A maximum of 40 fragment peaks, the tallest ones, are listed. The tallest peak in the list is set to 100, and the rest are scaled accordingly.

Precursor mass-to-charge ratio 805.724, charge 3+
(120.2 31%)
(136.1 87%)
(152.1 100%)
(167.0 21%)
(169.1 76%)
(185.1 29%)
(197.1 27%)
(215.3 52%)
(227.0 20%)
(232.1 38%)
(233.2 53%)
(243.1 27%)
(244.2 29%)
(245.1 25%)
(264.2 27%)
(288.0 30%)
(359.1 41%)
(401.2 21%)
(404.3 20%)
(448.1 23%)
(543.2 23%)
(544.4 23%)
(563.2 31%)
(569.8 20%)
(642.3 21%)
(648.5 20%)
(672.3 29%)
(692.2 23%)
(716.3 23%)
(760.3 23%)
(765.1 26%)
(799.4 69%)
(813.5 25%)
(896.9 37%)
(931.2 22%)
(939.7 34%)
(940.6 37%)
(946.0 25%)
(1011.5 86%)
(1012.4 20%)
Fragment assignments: no ion series assigned
Candidates, best first: not identified
Observed mass: 2414.150 Da

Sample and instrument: The sample originates from Mus musculus. The study asks how the cytoskeletal protein betaIV-spectrin regulates sprouting angiogenesis and VEGF receptor 2 signaling. Proteomes and phosphoproteomes of control and betaIV-spectrin knockdown (shRNA) mouse embryonic endothelial cells were compared by label-free LC-MS/MS. Sample details: material: endothelial cells; extract: phosphopeptide enrichment, Fe-NTA. Tandem mass spectra were obtained on Orbitrap Fusion Lumos. MS2 resolution: low (0.5 m/z tolerance).